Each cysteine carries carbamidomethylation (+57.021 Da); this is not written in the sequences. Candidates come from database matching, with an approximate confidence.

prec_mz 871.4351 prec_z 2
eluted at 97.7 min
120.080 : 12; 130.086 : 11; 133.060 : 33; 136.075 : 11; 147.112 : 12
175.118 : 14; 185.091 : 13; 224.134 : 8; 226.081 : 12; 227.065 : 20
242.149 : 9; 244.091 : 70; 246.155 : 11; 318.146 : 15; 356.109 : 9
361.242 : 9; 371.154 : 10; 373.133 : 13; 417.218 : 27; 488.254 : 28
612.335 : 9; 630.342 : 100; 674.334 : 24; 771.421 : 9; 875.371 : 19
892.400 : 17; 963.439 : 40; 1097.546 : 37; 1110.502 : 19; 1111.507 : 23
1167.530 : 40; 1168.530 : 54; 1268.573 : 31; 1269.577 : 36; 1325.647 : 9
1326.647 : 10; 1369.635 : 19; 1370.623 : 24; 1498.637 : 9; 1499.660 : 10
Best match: IGM[Oxidation]VDLPDNPDGELIK 90%
Elemental formula: C75H124N18O27S
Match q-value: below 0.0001
Observed mass: 1740.856 Da
Explained peaks: 130.086 = y1-NH3+, 147.112 = y1+, 318.146 = b3+, 417.218 = b4+, 771.421 = y7+, 1097.546 = y10+, 1325.647 = y12+, 1326.647 = y12+ isotope

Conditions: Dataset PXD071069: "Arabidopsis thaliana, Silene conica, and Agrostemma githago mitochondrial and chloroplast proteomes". Sample details: organism: Arabidopsis thaliana; strain: Col-0; material: purified chloroplasts from rosette leaves; time: about 9 weeks after sowing; medium: potting mix, short day (10 h light); extract: PreOmics iST lysis, S-trap tryptic digest. The proteins were cleaved with trypsin. Setup: Q Exactive HF, HCD.